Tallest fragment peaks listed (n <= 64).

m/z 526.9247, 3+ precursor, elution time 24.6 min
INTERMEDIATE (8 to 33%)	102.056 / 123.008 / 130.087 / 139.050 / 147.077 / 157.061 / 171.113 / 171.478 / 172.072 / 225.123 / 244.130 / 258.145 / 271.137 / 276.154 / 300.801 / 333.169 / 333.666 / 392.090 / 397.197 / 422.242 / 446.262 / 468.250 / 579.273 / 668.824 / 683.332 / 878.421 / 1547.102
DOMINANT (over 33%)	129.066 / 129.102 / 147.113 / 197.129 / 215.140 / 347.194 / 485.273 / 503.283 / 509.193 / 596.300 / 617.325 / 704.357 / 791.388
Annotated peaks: 102.056 is a1, 129.102 is y1-H2O, 130.087 is y1-NH3, 147.113 is y1, 171.113 is int(VA), 172.072 is int(NG), 215.140 is a2, 225.123 is b2-H2O, 244.130 is int(KD), 258.145 is y2-H2O, 276.154 is y2, 347.194 is y3, 446.262 is y4, 468.250 is b4-H2O, 485.273 is y5-H2O, 503.283 is y5, 596.300 is b5-H2O, 617.325 is y6, 668.824 is y13(2+), 683.332 is b6-H2O, 704.357 is y7, 791.388 is y8, 878.421 is y9
Peptide call: EIKDQSSSSNGVAEK
Confidence in the match: 99%
Modifications: none | Monoisotopic mass: 1577.7533 Da | Mass error: -0.6 ppm | Intensity explained: 71% | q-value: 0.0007

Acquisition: The protease used was trypsin. Mass spectrometer Q Exactive, fragmentation HCD.